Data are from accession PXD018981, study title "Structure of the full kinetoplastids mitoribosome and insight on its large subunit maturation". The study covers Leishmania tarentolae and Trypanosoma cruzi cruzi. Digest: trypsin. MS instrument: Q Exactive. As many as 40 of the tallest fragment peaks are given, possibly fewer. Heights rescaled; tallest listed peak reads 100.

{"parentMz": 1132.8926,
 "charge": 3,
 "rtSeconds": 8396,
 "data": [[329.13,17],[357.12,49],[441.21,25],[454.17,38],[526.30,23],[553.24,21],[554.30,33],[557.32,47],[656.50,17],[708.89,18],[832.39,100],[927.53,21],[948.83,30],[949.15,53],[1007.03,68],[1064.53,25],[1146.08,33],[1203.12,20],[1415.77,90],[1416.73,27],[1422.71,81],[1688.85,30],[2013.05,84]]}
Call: C(cam)N(-nh3)VPVPGATNIYDPQVSWPYVEKLEPWVR (0.40) / another sequence or form (0.60)
Observed mass: 3395.656 Da
Ion assignments:
557.32  y(4)
927.53  y(7) +KLE
1415.77  y(11)
1688.85  y(13) +SW
2013.05  y(16) +PQV
1007.03  y(16)++
1064.53  y(17)++ +D
1146.08  y(18)++ +Y
1422.71  y(24)++
357.12  b(3) +C(cam)N(-nh3)V
454.17  b(4) +P
553.24  b(5) +V
329.13  a(3)
441.21  internal PGATN